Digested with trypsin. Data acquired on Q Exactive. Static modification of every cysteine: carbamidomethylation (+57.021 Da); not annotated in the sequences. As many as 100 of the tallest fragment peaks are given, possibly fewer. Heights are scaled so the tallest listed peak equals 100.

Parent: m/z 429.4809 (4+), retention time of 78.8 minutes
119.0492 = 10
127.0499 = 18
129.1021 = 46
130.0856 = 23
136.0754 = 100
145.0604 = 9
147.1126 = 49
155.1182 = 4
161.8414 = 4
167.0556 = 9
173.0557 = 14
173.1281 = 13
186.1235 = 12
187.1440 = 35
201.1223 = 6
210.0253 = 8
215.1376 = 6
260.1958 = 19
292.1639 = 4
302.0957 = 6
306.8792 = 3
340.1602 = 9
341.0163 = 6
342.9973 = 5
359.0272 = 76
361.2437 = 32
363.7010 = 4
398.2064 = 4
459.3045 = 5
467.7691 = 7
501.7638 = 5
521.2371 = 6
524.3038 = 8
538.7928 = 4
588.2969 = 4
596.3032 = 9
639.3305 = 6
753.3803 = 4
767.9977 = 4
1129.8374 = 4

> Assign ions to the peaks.
y1-H2O = 129.1021, y1-NH3 = 130.0856, imm Y = 136.0754, a2 = 145.0604, y1 = 147.1126, b2 = 173.0557, internal TV-CO = 173.1281, internal GK = 186.1235, internal IT-CO = 187.1440, internal TV = 201.1223, internal IT = 215.1376, y2 = 260.1958, internal KY = 292.1639, b4-H2O = 340.1602, y3 = 361.2437, b5 = 521.2371, y4 = 524.3038, b10 2+ = 538.7928, b11 2+ = 596.3032, y5 = 639.3305, y6 = 753.3803

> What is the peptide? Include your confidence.
GDGKYKITVNDYTIK (confident, 99%)

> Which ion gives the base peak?
m/z 136.0754 represents imm Y, namely the immonium ion of tyrosine.

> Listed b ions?
b2, b5, b10 and b11.

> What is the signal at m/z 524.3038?
That's y4 at m/z 524.3038, in other words the last 4 residues (YTIK), charge 1+.